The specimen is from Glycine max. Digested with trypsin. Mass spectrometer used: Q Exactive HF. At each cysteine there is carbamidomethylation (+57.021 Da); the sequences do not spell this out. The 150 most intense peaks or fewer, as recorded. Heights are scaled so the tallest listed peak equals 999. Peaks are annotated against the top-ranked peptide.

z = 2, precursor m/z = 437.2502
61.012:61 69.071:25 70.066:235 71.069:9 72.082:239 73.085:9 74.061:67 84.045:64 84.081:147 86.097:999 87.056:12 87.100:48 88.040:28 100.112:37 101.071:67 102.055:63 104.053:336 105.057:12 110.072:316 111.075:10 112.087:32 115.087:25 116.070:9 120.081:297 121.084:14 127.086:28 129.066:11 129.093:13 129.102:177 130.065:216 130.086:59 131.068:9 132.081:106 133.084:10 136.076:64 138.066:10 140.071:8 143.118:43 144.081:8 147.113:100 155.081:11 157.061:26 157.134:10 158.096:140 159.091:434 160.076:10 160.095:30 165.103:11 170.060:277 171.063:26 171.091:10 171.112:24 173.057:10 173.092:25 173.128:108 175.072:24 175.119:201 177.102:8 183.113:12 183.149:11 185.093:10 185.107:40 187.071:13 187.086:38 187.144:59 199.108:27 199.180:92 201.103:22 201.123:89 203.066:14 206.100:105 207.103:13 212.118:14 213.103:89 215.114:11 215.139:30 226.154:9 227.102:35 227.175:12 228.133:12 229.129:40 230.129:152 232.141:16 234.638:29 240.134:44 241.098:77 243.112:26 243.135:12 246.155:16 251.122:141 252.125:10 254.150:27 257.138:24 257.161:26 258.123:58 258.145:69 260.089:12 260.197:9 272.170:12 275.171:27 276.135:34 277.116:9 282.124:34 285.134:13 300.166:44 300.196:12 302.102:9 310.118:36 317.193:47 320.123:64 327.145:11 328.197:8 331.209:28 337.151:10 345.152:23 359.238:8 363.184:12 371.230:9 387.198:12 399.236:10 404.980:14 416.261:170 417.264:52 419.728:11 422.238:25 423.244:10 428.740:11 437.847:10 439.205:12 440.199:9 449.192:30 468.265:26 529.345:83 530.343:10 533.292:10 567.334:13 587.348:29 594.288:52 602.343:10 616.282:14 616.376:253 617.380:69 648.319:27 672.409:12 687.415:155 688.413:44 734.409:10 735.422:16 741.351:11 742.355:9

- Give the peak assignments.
  175.119,y1
246.155,y2
317.193,y3
416.261,y4
529.345,y5
616.376,y6
687.415,y7
258.123,b2
345.152,b3
229.129,y2-NH3
300.166,y3-NH3
399.236,y4-NH3
327.145,b3-H2O
230.129,a2
428.740,prec-NH3++
371.230,internal-ASIV
72.082,immonium V
86.097,immonium L/I
112.087,immonium R-NH3
159.091,immonium W
73.085,immonium V iso1
87.100,immonium L/I iso1
160.095,immonium W iso1
417.264,y4 iso1
530.343,y5 iso1
617.380,y6 iso1
688.413,y7 iso1

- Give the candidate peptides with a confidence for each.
  WASIVAAR
Chance of being right: 99%

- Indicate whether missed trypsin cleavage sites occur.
  No site was missed.

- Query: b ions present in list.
  b2 and b3.